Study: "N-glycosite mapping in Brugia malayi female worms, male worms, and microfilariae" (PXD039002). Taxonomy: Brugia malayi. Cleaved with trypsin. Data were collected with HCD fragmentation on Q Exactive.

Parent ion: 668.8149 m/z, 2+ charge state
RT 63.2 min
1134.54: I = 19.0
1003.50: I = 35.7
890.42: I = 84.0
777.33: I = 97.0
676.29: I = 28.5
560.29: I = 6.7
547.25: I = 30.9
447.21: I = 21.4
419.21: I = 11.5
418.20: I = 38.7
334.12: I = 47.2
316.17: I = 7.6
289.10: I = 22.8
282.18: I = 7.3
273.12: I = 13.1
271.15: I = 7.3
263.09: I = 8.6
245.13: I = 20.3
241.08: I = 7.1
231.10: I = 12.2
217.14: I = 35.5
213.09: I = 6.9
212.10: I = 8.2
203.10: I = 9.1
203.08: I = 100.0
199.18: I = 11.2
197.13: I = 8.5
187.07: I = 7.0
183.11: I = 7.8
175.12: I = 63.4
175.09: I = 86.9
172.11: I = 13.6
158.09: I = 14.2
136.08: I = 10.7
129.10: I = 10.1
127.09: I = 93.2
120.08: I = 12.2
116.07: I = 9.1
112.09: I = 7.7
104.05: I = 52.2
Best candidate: AMMLLTEEGADR - 0.99
Modified residues: none
Elemental formula: C54H93N15O20S2
Calculated mass: 1335.6163 Da
Cleavages seen: 8 of 11
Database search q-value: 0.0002
Taxon: Brugia malayi
Peaks accounted for:
104.05 imm(M)
112.09 imm(R-NH3)
158.09 y1-NH3
175.09 a2
175.12 y1
187.07 internal-EG
203.08 b2
203.10 internal-TE-CO
213.09 internal-TE-H2O
217.14 internal-ML-CO
231.10 internal-TE
245.13 internal-ML
263.09 internal-MM
273.12 y2-NH3
334.12 b3
418.20 y4
419.21 a4
447.21 b4
547.25 y5
560.29 b5
676.29 y6
777.33 y7
890.42 y8
1003.50 y9
1134.54 y10